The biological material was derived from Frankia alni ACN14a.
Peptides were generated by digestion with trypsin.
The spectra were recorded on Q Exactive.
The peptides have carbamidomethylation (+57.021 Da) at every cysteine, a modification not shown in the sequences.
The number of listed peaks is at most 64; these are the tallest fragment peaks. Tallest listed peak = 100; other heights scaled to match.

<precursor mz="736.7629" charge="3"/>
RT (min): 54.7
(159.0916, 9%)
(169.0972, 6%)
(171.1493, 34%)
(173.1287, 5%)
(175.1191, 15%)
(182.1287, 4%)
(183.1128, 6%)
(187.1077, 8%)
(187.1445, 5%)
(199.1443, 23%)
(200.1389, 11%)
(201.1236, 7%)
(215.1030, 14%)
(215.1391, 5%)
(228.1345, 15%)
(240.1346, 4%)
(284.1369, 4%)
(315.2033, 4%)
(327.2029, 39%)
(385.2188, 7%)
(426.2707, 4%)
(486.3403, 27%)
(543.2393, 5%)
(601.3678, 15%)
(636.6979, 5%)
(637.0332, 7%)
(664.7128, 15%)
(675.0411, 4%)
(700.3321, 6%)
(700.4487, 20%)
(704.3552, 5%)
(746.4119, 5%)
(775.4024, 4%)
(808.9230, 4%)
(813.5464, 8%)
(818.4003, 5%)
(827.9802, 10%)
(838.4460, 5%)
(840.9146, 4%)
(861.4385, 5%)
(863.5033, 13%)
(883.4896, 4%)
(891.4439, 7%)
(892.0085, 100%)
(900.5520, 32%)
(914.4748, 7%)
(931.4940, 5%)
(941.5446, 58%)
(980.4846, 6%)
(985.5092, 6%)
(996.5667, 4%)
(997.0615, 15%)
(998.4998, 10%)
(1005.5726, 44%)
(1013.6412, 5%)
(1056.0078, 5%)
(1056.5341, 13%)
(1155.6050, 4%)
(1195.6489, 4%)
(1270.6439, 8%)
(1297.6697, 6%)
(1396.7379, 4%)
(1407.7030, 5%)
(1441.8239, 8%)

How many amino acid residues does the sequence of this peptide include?
The peptide is 21 residues long.

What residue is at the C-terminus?
R, arginine.

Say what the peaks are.
y1 +R 175.1191, y4 +LVV 486.3403, y5 +D 601.3678, y8 +SIV 900.5520, y9 +I 1013.6412, y13 1441.8239, y15 2+ +GR 827.9802, y16 2+ +A 863.5033, y17 2+ +G 892.0085, y18 2+ +V 941.5446, y19 2+ +Q 1005.5726, b2 +VV 199.1443, b3 +Q 327.2029, b4 +V 426.2707, b12 1195.6489, y17-NH3 2+ 883.4896, y19-H2O 2+ 996.5667, y19-NH3 2+ 997.0615, b15-NH3 2+ 746.4119, a2 171.1493, int(IS-CO) 173.1287, int(IS-H2O) 183.1128, int(VD-CO) 187.1077, int(TI-CO) 187.1445, int(VQ-CO) 200.1389, int(IS) 201.1236, int(VD) 215.1030, int(TI) 215.1391, int(VQ) 228.1345

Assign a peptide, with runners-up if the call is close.
VVQVGAGRPETTISIVDLVVR (prob. 99%)